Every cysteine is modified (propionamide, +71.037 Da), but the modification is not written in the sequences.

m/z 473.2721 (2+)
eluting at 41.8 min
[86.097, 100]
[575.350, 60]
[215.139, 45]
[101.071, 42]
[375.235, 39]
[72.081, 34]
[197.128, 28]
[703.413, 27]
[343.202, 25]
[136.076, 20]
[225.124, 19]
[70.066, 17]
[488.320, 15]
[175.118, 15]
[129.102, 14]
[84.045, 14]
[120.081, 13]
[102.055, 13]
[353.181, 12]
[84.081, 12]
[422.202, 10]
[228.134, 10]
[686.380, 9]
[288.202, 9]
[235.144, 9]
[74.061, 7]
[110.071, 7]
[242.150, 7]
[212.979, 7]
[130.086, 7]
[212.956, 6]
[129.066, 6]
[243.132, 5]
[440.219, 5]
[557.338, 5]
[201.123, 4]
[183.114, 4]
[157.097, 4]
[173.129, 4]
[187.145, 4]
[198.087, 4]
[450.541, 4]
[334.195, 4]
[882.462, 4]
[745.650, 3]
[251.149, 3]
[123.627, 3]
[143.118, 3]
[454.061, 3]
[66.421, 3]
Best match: ELQSLSLR
ID confidence: almost certain
Runners-up: none
Modified residues: none | Bond coverage: 6 of 7 | Protein match: Distal membrane-arm assembly complex protein 2 (DMAC2, A6QNS9) | Protein positions: 149-156 | Species: Bos taurus | Stretches of unproven order: E1-L2
Peaks accounted for:
- 175.118: y1
- 288.202: y2
- 375.235: y3
- 488.320: y4
- 575.350: y5
- 703.413: y6
- 243.132: b2
- 557.338: y5-H2O
- 686.380: y6-NH3
- 225.124: b2-H2O
- 353.181: b3-H2O
- 440.219: b4-H2O
- 102.055: a1
- 215.139: a2
- 343.202: a3
- 173.129: int(SL-CO)
- 183.114: int(SL-H2O)
- 201.123: int(SL)
- 242.150: int(LQ)
- 84.045: Imm-E-H2O
- 86.097: Imm-L/I
- 101.071: Imm-Q

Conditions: The sample under study is from Bos taurus. The proteins had been digested by trypsin. The peptides were measured on Q Exactive HF.